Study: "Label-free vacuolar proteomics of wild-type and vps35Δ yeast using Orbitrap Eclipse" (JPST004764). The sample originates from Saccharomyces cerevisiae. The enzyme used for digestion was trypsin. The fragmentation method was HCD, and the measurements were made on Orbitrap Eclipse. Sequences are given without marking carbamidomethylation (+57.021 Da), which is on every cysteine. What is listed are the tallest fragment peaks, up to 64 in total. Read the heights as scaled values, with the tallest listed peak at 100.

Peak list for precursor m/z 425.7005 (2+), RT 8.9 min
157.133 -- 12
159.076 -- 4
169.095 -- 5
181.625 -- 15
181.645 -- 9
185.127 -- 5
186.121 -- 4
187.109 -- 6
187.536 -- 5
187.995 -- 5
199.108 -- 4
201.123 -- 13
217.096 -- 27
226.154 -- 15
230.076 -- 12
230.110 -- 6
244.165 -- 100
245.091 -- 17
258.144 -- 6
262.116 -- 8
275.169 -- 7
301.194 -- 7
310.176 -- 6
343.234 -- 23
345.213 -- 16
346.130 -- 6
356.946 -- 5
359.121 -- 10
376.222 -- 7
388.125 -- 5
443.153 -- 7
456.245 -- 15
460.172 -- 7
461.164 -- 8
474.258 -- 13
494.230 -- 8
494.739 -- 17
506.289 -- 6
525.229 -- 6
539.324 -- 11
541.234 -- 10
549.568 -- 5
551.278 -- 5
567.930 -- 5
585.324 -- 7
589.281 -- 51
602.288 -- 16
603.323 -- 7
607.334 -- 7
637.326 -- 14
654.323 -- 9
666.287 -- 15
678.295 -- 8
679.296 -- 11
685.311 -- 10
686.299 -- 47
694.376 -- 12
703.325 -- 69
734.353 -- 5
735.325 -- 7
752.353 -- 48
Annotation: 199.108 -> internal TP | 226.154 -> y2-H2O | 230.076 -> internal ND | 244.165 -> y2 | 245.091 -> b2-NH3 | 262.116 -> b2 | 345.213 -> y3 | 359.121 -> internal NDE | 456.245 -> y4-H2O | 474.258 -> y4 | 589.281 -> y5 | 685.311 -> y6-H2O | 686.299 -> y6-NH3 | 703.325 -> y6
Candidate: FNDETPK
Estimated probability: 0.99
PTMs: none
Theoretical neutral mass: 849.3868 Da
Precursor mass error: -0.5 ppm
Intensity explained: 46%
Bonds covered: 5 of 6
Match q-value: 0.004
Observed mass: 849.386 Da
Order not fixed by the main ion series: P6-K7